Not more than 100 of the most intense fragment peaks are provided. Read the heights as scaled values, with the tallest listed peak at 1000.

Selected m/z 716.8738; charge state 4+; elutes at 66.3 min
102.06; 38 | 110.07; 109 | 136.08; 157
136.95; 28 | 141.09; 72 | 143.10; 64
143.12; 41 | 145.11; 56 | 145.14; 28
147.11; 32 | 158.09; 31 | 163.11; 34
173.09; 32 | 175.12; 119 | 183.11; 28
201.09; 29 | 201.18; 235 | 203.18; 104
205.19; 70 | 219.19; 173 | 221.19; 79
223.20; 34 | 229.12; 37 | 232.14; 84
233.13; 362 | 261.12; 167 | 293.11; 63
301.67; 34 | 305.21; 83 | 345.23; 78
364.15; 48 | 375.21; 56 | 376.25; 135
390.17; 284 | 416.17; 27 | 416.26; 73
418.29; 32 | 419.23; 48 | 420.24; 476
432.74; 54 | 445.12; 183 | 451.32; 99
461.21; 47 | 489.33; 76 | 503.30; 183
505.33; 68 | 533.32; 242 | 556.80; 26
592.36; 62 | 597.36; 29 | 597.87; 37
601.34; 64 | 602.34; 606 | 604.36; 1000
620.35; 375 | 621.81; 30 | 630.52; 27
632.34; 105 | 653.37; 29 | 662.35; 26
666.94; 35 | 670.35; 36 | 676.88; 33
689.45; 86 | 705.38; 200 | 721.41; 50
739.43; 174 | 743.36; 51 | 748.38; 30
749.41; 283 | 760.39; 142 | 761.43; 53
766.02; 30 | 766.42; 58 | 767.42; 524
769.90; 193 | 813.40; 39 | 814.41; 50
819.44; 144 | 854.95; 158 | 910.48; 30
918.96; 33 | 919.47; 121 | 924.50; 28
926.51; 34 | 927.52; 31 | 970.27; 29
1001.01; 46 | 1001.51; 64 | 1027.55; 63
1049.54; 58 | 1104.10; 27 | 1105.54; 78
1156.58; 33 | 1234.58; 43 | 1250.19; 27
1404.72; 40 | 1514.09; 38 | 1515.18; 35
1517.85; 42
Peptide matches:
  [+304.2054]-DLSFPYEAVEGC[+57.0215]K[+304.2054]QESALGR [0.99]
Mods: an iTRAQ 8-plex tag on the N-terminus, carbamidomethylation on C12 and an iTRAQ 8-plex tag on K13; Theoretical neutral mass: 2863.4636 Da; Bonds covered: 18 of 19; From protein: A-kinase anchor protein 1, mitochondrial (Akap1, O88884); Position in protein: 149-168; Neutral mass: 2863.466 Da
Peak identities: {"Imm-E": 102.06, "Imm-Y": 136.08, "y1-NH3": 158.09, "internal EA-CO": 173.09, "y1": 175.12, "internal EA": 201.09, "internal VE": 229.12, "y2": 232.14, "internal PY-CO": 233.13, "internal PY": 261.12, "internal YE": 293.11, "whole tag": 305.21, "y3": 345.23, "internal YEA": 364.15, "internal PYE": 390.17, "y4": 416.26, "b1": 420.24, "internal PYEA": 461.21, "y5": 503.30, "a2": 505.33, "b2": 533.32, "a3": 592.36, "b3-H2O": 602.34, "b3": 620.35, "y6": 632.34, "y9 2+": 676.88, "y10 2+": 705.38, "a4": 739.43, "y7-NH3": 743.36, "b4-H2O": 749.41, "y7": 760.39, "b4": 767.42, "y11 2+": 769.90, "y12 2+": 819.44, "y13 2+": 854.95, "y14-H2O 2+": 910.48, "y14 2+": 919.47, "y15 2+": 1001.01, "y15 2+ isotope": 1001.51, "b6": 1027.55, "y16 2+": 1049.54, "b7": 1156.58}

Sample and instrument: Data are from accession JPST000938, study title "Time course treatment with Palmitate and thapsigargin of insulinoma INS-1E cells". Sample source (organism): Rattus rattus. Sample details: material: INS-1E insulinoma cells; strain: INS-1E. Protein digestion was performed with trypsin. The spectra come from LTQ Orbitrap Velos, and fragmentation was by HCD.